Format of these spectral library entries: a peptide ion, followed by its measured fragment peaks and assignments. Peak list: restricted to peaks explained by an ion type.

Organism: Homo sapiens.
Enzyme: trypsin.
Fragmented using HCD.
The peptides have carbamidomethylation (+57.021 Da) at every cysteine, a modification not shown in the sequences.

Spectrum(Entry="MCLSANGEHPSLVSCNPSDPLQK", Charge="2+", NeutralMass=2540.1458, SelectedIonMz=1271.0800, data=[(211.144, 3, "internal PL"), (257.160, 10, "y2-H2O"), (258.144, 8, "y2-NH3"), (275.172, 11, "y2"), (292.077, 2, "b2"), (339.203, 13, "internal PLQ"), (405.163, 3, "b3"), (467.297, 2, "y4-H2O"), (485.308, 100, "y4"), (600.339, 2, "y5"), (784.415, 15, "y7"), (898.471, 3, "y8"), (972.399, 10, "a9"), (1000.398, 35, "b9"), (1145.527, 14, "y10"), (1244.591, 8, "y11"), (1262.071, 2, "p-H2O 2+"), (1262.564, 12, "p-NH3 2+"), (1297.557, 7, "b12"), (1396.641, 18, "b13"), (1541.761, 30, "y14"), (1643.691, 3, "b15"), (1678.828, 4, "y15"), (1757.749, 17, "b16"), (2039.819, 9, "b19-NH3"), (2056.842, 44, "b19"), (2267.008, 2, "b21")])
Probability correct: 0.99